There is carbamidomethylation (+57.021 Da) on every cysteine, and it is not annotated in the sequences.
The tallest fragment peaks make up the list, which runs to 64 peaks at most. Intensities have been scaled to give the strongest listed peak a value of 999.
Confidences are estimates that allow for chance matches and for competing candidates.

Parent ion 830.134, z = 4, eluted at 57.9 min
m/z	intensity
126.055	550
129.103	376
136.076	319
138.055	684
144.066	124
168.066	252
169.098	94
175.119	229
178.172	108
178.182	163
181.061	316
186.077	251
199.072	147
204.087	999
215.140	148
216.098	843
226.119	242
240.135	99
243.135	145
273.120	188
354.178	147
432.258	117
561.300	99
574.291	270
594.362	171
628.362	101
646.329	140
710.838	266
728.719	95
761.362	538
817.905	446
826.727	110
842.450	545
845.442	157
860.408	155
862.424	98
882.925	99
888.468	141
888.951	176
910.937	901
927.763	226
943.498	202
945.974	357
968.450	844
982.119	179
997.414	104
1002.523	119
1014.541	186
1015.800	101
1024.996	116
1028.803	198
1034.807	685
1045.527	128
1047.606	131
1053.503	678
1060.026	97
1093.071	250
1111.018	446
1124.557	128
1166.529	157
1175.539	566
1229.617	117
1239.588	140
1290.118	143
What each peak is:
y(1)	175.119
y(4)	432.258
y(5)	561.300
y(8)	862.424
y(10)++	574.291
y(13)++	710.838
y(14)++	761.362
y(15)++	817.905
y(17)++	910.937
y(19)++	1024.996
y(20)++	1053.503
y(21)++	1111.018
y(22)++	1175.539
y(23)++	1239.588
y(23)+++	826.727
y(24)++	1290.118
y(24)+++	860.408
y(26)+++	927.763
y(27)+++	982.119
y(28)+++	1015.800
y(29)+++	1034.807
b(2)	216.098
b(3)	273.120
y(22)-H2O++	1166.529
b(2)-NH3	199.072
int. LT	215.140
int. EL	243.135
immonium Y	136.076
First choice: SQGTYSDTKEN(deam)GIN(deam)GELTSADRETAEEVSAR
ID confidence: 0.95
Modifications: deamidation on N11 and deamidation on N14
Monoisotopic mass: 3316.4815 Da
Intensity explained: 49%
Bond coverage: 19 of 30
Protein's organism: Mus musculus
Neutral mass: 3316.507 Da
Residues the ladder does not order: S1-Q2, S6-D7, I13-N14, G15-E16, S19-D21, R22-E23, T24-E26, V28-A30

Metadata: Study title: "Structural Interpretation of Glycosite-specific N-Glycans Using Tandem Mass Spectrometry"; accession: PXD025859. Sample details: organism: Mus musculus; material: brain; treatment: untreated; extract: MAX glycopeptide enrichment. Digestion: trypsin. The instrument in this experiment was Orbitrap Fusion Lumos; ions were fragmented by HCD.